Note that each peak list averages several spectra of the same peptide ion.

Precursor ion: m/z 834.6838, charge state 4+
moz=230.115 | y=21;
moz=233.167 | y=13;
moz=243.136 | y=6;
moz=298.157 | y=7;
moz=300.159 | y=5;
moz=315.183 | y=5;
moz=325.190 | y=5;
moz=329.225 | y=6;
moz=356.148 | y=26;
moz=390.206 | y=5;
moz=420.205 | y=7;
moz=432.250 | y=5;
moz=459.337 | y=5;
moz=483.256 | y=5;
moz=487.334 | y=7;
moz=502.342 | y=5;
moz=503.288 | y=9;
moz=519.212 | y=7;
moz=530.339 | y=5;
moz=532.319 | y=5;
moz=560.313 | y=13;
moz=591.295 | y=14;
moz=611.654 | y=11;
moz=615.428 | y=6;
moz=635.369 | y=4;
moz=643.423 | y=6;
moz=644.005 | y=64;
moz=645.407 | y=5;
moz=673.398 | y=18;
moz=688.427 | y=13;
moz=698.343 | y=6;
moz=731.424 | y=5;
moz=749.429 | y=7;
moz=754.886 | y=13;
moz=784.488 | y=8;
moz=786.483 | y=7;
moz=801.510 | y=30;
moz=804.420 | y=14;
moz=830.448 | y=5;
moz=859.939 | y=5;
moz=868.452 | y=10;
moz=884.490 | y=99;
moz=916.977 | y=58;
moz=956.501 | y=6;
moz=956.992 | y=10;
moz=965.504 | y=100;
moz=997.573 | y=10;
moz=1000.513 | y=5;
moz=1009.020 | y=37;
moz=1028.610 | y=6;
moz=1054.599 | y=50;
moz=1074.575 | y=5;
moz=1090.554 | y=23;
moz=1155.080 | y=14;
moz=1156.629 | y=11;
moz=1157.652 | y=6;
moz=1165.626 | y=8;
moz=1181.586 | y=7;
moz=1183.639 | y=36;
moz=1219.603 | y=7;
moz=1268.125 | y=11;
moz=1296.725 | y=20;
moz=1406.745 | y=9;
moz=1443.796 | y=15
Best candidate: WKLFLIPEEYSPPQVLVDTDRFLEMNR (very strong)
Theoretical neutral mass: 3334.7060 Da; Share of listed intensity explained: 57%; Protein match: Glucans biosynthesis glucosyltransferase H (mdoH, P62517); Protein positions: 713-739; Taxon: Escherichia coli; Stretches of unproven order: W1-K2, L3-L5, V17-D18, T19-D20, R21-E24, M25-R27
Peaks accounted for: {"LE internal": 243.136, "b_2-NH3": 298.157, "b_2": 315.183, "PQV internal": 325.190, "PEE internal": 356.148, "FLE internal": 390.206, "y_3": 420.205, "y_7++": 483.256, "LFLI internal": 487.334, "KLFL internal": 502.342, "PEEY internal": 519.212, "y_9++": 591.295, "y_15+++": 611.654, "y_16+++": 644.005, "b_5": 688.427, "y_11++": 698.343, "y_12++": 754.886, "b_6-NH3": 784.488, "b_6": 801.510, "y_13++": 804.420, "y_14-NH3++": 859.939, "y_14++": 868.452, "y_15++": 916.977, "y_16-H2O++": 956.501, "y_16-NH3++": 956.992, "y_7": 965.504, "y_17-NH3++": 1000.513, "y_17++": 1009.020, "y_18++": 1090.554, "y_19++": 1155.080, "y_9": 1181.586, "y_20++": 1219.603, "y_21++": 1268.125, "b_11": 1406.745}

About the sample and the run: Species of origin: Escherichia coli. Fragmentation used: HCD.